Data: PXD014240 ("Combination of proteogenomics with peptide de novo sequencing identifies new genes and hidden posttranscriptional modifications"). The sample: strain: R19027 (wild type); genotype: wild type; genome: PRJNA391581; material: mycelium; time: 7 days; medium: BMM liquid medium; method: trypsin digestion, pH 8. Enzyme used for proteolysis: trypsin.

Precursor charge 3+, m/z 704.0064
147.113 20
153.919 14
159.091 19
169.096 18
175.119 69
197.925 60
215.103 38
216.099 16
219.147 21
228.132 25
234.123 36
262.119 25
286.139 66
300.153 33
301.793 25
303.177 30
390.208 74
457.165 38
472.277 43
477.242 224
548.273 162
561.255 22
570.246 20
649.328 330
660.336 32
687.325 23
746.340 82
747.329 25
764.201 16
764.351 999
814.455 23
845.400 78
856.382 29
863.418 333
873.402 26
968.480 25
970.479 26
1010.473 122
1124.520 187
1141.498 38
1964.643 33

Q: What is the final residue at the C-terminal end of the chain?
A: Arginine [R].

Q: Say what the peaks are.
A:
175.12 → y1 +R
303.18 → y2 +Q
390.21 → y3 +S
477.24 → y4 +S
548.27 → y5 +A
649.33 → y6 +T
764.35 → y7 +D
863.42 → y8 +V
1010.47 → y9 +F
1124.52 → y10 +N
687.33 → b7
873.40 → b9 +DA
746.34 → y7-H2O
747.33 → y7-NH3
845.40 → y8-H2O
457.17 → b5-H2O
570.25 → b6-H2O
856.38 → b9-NH3
968.48 → b10-H2O
215.10 → internal VD
216.10 → internal NT
228.13 → internal IN
234.12 → internal NF-CO
262.12 → internal NF
286.14 → internal VDA
300.15 → internal DAI

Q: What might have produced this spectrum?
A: {"GDSNTIVDAINFVDTASSQR": 0.99}